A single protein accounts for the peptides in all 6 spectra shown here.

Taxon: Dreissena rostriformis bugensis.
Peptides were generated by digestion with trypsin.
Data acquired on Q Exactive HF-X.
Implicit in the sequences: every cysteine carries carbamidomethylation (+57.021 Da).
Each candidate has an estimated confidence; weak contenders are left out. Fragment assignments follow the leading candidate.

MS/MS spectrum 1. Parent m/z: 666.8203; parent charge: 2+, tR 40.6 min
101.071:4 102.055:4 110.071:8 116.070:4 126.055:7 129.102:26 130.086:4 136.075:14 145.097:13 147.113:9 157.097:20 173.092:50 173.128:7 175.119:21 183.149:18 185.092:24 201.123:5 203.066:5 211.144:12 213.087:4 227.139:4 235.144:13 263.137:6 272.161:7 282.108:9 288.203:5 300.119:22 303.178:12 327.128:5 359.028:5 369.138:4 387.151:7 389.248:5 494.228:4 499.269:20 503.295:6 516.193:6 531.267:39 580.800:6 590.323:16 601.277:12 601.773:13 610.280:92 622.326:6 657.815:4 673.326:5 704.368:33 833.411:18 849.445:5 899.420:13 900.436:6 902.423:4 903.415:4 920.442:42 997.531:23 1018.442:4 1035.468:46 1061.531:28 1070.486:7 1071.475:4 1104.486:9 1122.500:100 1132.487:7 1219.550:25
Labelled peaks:
  1122.50 y10
  610.28 y11++
  1035.47 y9
  920.44 y8
  704.37 y6
  1219.55 y11
  185.09 internal PS
  300.12 internal PSD
  175.12 y1
  157.10 internal PS-CO
  183.15 a2
  833.41 y7
  590.32 y5
  601.77 y11-NH3++
  211.14 b2
  601.28 y11-H2O++
  1104.49 y10-H2O
  282.11 internal PSD-H2O
  387.15 internal PSDS
  503.30 y4
  516.19 internal PSDSE
  288.20 y2
  389.25 y3
  203.07 internal SD
  902.42 y8-H2O
  657.82 parent-H2O++
  903.42 y8-NH3
  1018.44 y9-NH3
  102.06 imm(E)
Best match: IPSDSENSNTIR (confidence 0.99)

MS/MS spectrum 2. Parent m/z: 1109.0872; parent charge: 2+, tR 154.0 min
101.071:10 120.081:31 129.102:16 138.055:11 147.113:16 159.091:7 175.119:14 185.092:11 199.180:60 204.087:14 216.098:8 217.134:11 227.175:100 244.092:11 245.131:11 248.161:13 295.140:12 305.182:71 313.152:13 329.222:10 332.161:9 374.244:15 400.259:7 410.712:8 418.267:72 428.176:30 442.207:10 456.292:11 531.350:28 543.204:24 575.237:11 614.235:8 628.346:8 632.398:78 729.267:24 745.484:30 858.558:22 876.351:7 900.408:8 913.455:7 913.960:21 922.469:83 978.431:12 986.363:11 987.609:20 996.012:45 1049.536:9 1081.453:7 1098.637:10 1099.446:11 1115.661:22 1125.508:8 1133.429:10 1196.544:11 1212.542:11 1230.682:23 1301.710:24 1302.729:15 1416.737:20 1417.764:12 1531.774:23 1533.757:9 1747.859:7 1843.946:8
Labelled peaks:
  227.18 b2
  922.47 y17++
  632.40 y6
  418.27 y4
  305.18 y3
  199.18 a2
  996.01 y18++
  120.08 imm(F)
  428.18 internal PSQD
  745.48 y7
  531.35 y5
  1301.71 y12
  543.20 internal PSQDD
  1531.77 y14
  1230.68 y11
  858.56 y8
  1115.66 y10
  913.96 y17-NH3++
  987.61 y9
  1416.74 y13
  147.11 y1
  129.10 y1-H2O
  374.24 b3
  313.15 internal PSQ
  248.16 y2
  295.14 internal PSQ-H2O
  244.09 internal QD
  245.13 internal FP
  1212.54 b11-H2O
  185.09 internal PS
  217.13 internal FP-CO
  101.07 imm(Q)
  1098.64 y10-NH3
  332.16 internal FPS
  216.10 internal SQ
  1843.95 y17
  913.46 y17-H2O++
  400.26 y4-H2O
Best match: IIFPSQDDADQELITIIGTK (confidence 0.99)

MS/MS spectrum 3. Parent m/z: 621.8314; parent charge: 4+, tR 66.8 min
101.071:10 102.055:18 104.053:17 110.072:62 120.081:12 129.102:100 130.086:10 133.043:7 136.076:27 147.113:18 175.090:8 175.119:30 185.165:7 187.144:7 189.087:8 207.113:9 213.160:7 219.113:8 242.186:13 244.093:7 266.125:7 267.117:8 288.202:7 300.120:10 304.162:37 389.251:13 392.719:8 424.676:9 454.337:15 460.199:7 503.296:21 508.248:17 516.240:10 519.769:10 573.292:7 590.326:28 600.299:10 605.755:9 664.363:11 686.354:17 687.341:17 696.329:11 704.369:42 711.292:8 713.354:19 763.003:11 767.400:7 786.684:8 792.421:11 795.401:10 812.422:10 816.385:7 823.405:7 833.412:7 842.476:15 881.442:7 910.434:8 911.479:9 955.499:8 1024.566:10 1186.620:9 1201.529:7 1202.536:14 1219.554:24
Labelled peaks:
  704.37 y6
  175.12 y1
  590.33 y5
  1219.55 y11
  503.30 y4
  713.35 b6
  102.06 imm(E)
  687.34 y6-NH3
  686.35 y6-H2O
  454.34 internal VIKI
  1202.54 y11-NH3
  242.19 b2
  389.25 y3
  696.33 b6-NH3
  812.42 b7
  1024.57 b9
  300.12 internal PSD
  795.40 b7-NH3
  573.29 y5-NH3
  288.20 y2
  833.41 y7
  816.39 y7-NH3
Best match: IKNENNVVIKIPSDSENSNTIR (confidence 0.98)
Apparently also in the isolation window: HQADVCHAYQILHSHGIPDER (4+, m/z 621.55): b2 266.13, y2 304.16, y4 516.24, b6 711.29, y7 823.41, y8 910.43

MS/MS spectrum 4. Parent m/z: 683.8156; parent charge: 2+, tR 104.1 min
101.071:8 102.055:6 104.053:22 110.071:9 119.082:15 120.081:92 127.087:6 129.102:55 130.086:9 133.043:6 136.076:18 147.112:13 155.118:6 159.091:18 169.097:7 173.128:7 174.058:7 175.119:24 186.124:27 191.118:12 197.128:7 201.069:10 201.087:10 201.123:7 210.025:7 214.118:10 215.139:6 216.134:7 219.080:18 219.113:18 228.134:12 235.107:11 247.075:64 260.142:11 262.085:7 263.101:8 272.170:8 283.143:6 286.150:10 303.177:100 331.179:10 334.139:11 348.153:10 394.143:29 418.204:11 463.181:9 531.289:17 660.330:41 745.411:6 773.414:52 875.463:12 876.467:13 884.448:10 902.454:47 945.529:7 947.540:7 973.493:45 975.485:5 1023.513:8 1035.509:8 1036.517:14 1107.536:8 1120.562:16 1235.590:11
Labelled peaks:
  303.18 y2
  120.08 imm(F)
  247.08 b2
  773.41 y6
  902.45 y7
  973.49 y8
  660.33 y5
  394.14 b3
  175.12 y1
  104.05 imm(M)
  219.08 a2
  219.11 internal FA
  531.29 y4
  1120.56 y9
  191.12 internal FA-CO
  418.20 y3
  235.11 internal DF-CO
  1235.59 y10
  334.14 internal DFA
  201.09 internal AE
  286.15 y2-NH3
  884.45 y7-H2O
  348.15 internal FAE
  463.18 internal DFAE
  263.10 internal DF
  101.07 imm(Q)
  102.06 imm(E)
Best match: MDFAEIEIDQR (confidence 0.99)

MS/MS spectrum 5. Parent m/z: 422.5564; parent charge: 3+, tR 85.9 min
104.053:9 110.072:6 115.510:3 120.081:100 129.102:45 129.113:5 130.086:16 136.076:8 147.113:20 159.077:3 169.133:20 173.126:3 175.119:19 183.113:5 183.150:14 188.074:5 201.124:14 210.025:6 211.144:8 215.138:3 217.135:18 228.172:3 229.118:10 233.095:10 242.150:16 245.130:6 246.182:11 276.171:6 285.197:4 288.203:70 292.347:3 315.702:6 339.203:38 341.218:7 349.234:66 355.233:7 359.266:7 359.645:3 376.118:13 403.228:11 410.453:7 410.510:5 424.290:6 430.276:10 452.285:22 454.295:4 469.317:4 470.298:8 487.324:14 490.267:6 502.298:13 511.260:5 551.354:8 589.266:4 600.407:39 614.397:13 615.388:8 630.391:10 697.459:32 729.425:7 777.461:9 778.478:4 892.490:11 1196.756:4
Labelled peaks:
  120.08 imm(F)
  288.20 y2
  175.12 y1
  217.14 a2
  502.30 y4
  376.12 internal MED
  892.49 y7
  403.23 y3
  630.39 y5
  104.05 imm(M)
  777.46 y6
  245.13 b2
  315.70 y5++
  490.27 internal DFKV
  511.26 y8++
  129.11 imm(R)
Best match: IMEDFKVDLR (confidence 0.99)

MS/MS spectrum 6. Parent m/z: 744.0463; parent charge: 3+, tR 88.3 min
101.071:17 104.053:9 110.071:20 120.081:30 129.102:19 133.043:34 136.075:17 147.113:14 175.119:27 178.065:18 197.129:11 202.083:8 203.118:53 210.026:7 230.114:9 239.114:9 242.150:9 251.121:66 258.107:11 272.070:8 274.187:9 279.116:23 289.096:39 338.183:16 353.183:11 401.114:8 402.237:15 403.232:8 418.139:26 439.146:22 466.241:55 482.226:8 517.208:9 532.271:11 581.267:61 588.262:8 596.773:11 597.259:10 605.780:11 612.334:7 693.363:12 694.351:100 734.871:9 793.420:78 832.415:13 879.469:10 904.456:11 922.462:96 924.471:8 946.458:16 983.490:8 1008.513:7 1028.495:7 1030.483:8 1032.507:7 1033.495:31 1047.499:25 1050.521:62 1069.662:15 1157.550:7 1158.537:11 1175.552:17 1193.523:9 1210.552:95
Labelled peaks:
  922.46 y16-NH3++
  175.12 y1
  1047.50 y9
  101.07 a1
  1175.55 y10
  946.46 y8
  832.42 y7
  353.18 b3-NH3
  1158.54 y10-NH3
  532.27 y4
  242.15 b2
  274.19 y2
  924.47 b8-H2O
  482.23 b4-NH3
  403.23 y3
  1030.48 y9-NH3
  612.33 b5
  1157.55 y10-H2O
Best match: QLQELTTQIQTNSNVEEVR (confidence 0.99)

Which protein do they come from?
K Homology domain-containing protein (DPMN_129122, A0A9D4H8G3, Dreissena polymorpha).

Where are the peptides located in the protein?
MDFAEIEIDQR (357-367), IKNENNVVIKIPSDSENSNTIR (383-404), IPSDSENSNTIR (393-404), QLQELTTQIQTNSNVEEVR (637-655), IIFPSQDDADQELITIIGTK (683-702), IMEDFKVDLR (1061-1070).

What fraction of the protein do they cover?
The coverage comes to 82 of 1188 residues, or 7%.